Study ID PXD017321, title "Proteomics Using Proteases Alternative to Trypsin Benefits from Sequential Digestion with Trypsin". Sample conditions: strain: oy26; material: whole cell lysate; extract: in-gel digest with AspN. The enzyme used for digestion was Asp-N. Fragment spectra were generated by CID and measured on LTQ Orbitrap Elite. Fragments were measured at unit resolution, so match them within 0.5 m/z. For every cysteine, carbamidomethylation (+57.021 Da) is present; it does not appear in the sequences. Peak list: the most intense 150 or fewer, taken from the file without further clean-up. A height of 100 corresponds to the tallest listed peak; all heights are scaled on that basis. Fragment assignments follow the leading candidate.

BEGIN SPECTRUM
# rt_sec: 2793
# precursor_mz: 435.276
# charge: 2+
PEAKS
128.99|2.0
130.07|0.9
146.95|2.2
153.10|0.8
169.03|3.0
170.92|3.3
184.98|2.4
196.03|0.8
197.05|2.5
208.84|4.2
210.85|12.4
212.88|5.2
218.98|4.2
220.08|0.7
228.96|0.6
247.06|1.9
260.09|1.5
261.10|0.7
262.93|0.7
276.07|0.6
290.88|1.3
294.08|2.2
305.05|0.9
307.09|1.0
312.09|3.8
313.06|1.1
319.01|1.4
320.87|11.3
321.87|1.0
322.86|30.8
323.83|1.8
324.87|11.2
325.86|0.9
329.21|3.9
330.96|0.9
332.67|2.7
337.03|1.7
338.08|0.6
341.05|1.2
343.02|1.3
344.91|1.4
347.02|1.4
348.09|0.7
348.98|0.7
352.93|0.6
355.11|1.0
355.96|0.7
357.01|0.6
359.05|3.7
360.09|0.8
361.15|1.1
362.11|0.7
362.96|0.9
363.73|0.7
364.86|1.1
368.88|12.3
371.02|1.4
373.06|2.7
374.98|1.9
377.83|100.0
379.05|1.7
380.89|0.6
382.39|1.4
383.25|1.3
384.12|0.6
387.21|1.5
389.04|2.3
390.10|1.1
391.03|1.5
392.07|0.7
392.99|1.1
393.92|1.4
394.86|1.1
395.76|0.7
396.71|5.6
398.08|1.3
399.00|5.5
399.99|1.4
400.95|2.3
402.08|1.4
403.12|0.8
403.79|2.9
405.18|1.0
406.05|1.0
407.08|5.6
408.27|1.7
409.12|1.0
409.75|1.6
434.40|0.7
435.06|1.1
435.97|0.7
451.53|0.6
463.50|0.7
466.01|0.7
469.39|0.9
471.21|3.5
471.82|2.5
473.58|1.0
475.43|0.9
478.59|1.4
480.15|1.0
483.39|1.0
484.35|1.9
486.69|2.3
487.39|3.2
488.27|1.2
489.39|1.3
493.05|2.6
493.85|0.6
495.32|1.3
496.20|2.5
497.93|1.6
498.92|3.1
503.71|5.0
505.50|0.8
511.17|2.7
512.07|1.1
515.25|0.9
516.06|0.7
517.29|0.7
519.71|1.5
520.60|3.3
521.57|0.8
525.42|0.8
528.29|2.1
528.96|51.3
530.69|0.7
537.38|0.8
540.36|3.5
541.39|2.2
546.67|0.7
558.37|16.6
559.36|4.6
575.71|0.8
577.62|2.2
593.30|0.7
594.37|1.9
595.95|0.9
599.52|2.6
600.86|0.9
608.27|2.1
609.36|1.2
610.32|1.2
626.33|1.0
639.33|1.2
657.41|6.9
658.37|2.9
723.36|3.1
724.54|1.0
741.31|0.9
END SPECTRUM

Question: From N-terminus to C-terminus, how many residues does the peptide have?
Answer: Residues: 8.

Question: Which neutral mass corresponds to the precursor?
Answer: M = (m/z − 1.00728) × 2 = 868.537 Da.

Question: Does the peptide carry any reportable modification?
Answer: Nope.

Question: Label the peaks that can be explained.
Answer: 146.95: y_1 +K; 487.39: y_4 +KVL; 558.37: y_5 +A; 657.41: y_6 +V; 377.83: y_7 2+ +P; 312.09: b_3 +DPV; 511.17: b_5 +AK; 723.36: b_7 +VL; 294.08: b_3-H2O; 184.98: a_2; 488.27: y_4 isotope; 512.07: b_5 isotope; 559.36: y_5 isotope; 658.37: y_6 isotope; 724.54: b_7 isotope

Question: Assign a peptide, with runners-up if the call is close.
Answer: DPVAKVLK
Certainty: 99%

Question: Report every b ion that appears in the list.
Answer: b3, b5 and b7.

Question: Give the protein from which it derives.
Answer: Ribosome-associated molecular chaperone sks2 (sks2, Q10284), residues 317 to 324.

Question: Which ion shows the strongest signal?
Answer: m/z 377.83 is labelled y_7 2+, which refers to the last 7 residues (PVAKVLK), charge 2+.

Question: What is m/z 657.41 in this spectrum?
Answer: m/z 657.41 corresponds to y_6, i.e. the last 6 residues (VAKVLK), charge 1+.